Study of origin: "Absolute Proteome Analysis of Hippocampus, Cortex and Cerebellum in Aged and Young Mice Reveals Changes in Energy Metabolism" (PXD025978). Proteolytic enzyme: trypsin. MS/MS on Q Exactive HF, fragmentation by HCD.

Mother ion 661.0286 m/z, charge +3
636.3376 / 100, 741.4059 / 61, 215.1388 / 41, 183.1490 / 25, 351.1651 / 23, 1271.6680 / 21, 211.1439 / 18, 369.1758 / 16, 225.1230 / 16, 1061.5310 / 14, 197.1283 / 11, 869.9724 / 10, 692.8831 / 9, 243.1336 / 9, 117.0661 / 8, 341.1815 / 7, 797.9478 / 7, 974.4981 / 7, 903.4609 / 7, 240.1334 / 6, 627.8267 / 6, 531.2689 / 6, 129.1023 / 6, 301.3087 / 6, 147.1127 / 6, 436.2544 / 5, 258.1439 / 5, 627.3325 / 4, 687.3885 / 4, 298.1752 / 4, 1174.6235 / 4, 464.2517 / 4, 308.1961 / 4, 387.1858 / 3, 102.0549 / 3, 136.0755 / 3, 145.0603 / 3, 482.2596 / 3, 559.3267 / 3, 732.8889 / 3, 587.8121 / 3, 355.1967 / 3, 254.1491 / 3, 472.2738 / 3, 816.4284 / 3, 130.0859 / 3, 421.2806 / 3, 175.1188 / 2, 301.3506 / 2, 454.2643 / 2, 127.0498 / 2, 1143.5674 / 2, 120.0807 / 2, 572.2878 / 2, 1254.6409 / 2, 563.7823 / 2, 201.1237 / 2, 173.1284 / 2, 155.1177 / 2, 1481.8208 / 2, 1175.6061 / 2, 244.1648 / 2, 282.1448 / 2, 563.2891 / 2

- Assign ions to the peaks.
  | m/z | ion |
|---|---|
| 147.1127 | y1 +K |
| 559.3267 | y4 +RQQ |
| 687.3885 | y5 +Q |
| 816.4284 | y6 +E |
| 903.4609 | y7 +S |
| 974.4981 | y8 +A |
| 1061.5310 | y9 +S |
| 531.2689 | y9^2 |
| 1174.6235 | y10 +L |
| 587.8121 | y10^2 |
| 1271.6680 | y11 +P |
| 636.3376 | y11^2 |
| 692.8831 | y12^2 +L |
| 741.4059 | y13^2 +P |
| 797.9478 | y14^2 +L |
| 869.9724 | y16^2 +GS |
| 243.1336 | b2 +EL |
| 387.1858 | b4 +GS |
| 129.1023 | y1-H2O |
| 130.0859 | y1-NH3 |
| 258.1439 | y2-NH3 |
| 1254.6409 | y11-NH3 |
| 627.3325 | y11-H2O^2 |
| 627.8267 | y11-NH3^2 |
| 732.8889 | y13-NH3^2 |
| 225.1230 | b2-H2O |
| 282.1448 | b3-H2O |
| 369.1758 | b4-H2O |
| 482.2596 | b5-H2O |
| 102.0549 | a1 |
| 215.1388 | a2 |
| 117.0661 | int. GS-CO |
| 127.0498 | int. GS-H2O |
| 145.0603 | int. GS |
| 173.1284 | int. SL-CO |
| 183.1490 | int. LP-CO |
| 201.1237 | int. SL |
| 211.1439 | int. LP |
| 298.1752 | int. SLP |
| 308.1961 | int. PLP |
| 355.1967 | int. GSLP |
| 421.2806 | int. LPLP |

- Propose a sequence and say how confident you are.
  ELGSLPLPLSASEQRQQK
Probability: 99%
Lower-ranked matches: none in contention